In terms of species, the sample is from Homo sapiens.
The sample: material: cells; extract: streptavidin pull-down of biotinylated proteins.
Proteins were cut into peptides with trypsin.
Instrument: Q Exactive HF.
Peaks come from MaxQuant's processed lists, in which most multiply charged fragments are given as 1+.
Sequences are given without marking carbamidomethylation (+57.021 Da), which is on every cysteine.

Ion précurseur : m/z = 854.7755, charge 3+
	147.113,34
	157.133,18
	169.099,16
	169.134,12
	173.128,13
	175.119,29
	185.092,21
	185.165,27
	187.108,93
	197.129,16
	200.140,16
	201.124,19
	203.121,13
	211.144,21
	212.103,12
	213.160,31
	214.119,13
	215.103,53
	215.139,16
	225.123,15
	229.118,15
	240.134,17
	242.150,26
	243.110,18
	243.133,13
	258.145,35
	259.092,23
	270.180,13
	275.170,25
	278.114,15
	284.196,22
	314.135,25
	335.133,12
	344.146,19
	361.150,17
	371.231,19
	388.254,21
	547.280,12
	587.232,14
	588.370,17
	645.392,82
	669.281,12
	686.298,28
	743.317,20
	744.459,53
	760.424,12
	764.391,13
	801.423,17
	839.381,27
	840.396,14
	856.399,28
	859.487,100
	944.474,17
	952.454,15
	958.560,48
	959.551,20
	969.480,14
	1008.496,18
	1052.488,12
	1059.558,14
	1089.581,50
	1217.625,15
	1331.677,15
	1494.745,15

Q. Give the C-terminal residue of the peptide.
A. Lysine, i.e. K.

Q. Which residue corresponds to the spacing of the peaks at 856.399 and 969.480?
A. That is a gap of 113.081, so it matches leucine or isoleucine (L/I) (residue mass 113.084).

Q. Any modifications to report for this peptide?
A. No, none.

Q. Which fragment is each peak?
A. 147.113 -> y1+ +K, 275.170 -> y2+ +Q, 388.254 -> y3+ +L, 588.370 -> y5+ +SL, 645.392 -> y6+ +G, 744.459 -> y7+ +V, 859.487 -> y8+ +D, 958.560 -> y9+ +V, 1089.581 -> y10+ +M, 1331.677 -> y13+ +NGA, 1494.745 -> y14+ +Y, 215.103 -> b2+ +DV, 344.146 -> b3+ +E, 587.232 -> b5+ +EN, 686.298 -> b6+ +V, 743.317 -> b7+ +G, 856.399 -> b8+ +L, 969.480 -> b9+ +I, 258.145 -> y2-NH3+, 371.231 -> y3-NH3+, 669.281 -> b6-NH3+, 839.381 -> b8-NH3+, 952.454 -> b9-NH3+, 187.108 -> a2+, 173.128 -> int(SL-CO), 185.165 -> int(IV-CO), 201.124 -> int(SL), 213.160 -> int(IV), 214.119 -> int(NV), 229.118 -> int(VE), 242.150 -> int(LQ), 243.110 -> int(NGA), 259.092 -> int(EE), 270.180 -> int(VGL), 278.114 -> int(YN), 284.196 -> int(GLI), 335.133 -> int(YNG)

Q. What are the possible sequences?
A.
1) DVEENVGLIVYNGAMVDVGSLLQK [99%]